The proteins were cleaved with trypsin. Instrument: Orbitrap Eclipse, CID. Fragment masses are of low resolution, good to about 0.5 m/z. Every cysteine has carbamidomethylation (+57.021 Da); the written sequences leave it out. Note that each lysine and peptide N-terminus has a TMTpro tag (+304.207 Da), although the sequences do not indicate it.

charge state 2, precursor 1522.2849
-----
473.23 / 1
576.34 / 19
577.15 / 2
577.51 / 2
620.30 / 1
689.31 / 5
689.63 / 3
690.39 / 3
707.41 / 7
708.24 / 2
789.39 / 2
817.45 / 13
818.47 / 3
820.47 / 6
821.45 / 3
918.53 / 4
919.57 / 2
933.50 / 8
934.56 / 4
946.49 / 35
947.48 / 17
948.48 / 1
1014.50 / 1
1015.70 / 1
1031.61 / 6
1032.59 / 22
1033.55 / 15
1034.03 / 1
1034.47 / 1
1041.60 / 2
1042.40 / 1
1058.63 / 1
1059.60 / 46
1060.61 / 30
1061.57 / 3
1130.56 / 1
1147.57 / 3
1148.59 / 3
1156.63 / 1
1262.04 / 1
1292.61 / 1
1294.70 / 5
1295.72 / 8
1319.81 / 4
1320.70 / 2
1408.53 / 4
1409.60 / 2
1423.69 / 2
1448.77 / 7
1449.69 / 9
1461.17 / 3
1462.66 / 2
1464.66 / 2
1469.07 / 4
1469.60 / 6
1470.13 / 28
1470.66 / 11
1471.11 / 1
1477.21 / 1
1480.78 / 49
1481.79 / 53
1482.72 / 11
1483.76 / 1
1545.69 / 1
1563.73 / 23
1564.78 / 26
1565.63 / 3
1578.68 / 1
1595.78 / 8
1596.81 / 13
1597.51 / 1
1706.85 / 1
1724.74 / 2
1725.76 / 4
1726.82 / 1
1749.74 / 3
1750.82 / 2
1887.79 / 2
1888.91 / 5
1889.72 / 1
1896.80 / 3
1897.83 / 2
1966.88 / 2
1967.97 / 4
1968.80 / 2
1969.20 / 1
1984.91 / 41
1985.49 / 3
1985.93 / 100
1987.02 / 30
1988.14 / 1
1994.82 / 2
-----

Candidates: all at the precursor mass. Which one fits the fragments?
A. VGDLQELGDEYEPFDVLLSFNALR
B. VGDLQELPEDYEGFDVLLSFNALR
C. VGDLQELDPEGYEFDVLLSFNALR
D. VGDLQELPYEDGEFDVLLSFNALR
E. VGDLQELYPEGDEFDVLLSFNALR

(D)
Number of matched b and y ions: 18 for A, 22 for B, 19 for C, 26 for D and 23 for E.

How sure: 99%
Fragment ions: 473.23 (y4), 576.34 (b3), 577.15 (b3 M+1), 620.30 (y5), 707.41 (y6), 708.24 (y6 M+1), 817.45 (b5), 818.47 (b5 M+1), 820.47 (y7), 821.45 (y7 M+1), 918.53 (a6), 933.50 (y8), 934.56 (y8 M+1), 946.49 (b6), 947.48 (b6 M+1), 1031.61 (a7), 1032.59 (y9), 1033.55 (y9 M+1), 1059.60 (b7), 1060.61 (b7 M+1), 1147.57 (y10), 1148.59 (y10 M+1), 1294.70 (y11), 1319.81 (b9), 1448.77 (b10), 1480.78 (y13), 1481.79 (y13 M+1), 1563.73 (b11), 1564.78 (b11 M+1), 1595.78 (y14), 1724.74 (y15), 1749.74 (b13), 1750.82 (b13 M+1), 1896.80 (b14), 1897.83 (b14 M+1), 1967.97 (y17-NH3), 1968.80 (y17-NH3 M+1), 1984.91 (y17)